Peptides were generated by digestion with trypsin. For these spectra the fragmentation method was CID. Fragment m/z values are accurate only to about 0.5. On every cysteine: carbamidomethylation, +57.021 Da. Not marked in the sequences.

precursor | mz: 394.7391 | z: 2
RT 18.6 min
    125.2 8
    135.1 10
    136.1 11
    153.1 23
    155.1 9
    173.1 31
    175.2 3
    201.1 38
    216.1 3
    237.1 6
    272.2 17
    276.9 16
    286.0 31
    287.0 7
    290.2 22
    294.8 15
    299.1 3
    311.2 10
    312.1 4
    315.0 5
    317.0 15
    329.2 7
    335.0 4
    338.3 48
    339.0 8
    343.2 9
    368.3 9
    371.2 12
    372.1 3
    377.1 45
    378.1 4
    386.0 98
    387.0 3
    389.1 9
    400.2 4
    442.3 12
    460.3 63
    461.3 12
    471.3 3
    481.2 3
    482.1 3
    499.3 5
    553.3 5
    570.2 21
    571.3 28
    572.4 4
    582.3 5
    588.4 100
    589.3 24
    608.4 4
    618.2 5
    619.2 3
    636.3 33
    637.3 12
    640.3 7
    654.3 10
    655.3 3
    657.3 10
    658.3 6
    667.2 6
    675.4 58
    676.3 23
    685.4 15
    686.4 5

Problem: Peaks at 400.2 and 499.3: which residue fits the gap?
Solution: A difference of 99.1 is observed; it matches valine (V), residue mass 99.1.

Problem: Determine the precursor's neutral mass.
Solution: By the relation M = (m/z − 1.00728) × 2, M is 787.464 Da.

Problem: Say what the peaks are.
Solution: {"153.1": "y1", "290.2": "y2", "460.3": "y4", "588.4": "y5", "294.8": "y5 2+", "675.4": "y6", "338.3": "y6 2+", "201.1": "b2", "329.2": "b3", "400.2": "b4", "499.3": "b5", "636.3": "b6", "135.1": "y1-H2O", "136.1": "y1-NH3", "272.2": "y2-H2O", "371.2": "y3-H2O", "571.3": "y5-NH3", "311.2": "b3-H2O", "173.1": "a2", "471.3": "a5", "608.4": "a6", "386.0": "p-H2O 2+", "461.3": "y4 M+1", "572.4": "y5-NH3 M+1", "589.3": "y5 M+1", "637.3": "b6 M+1", "676.3": "y6 M+1"}

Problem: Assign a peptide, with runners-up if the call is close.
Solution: LSQAVHK[Label:13C(6)], 0.99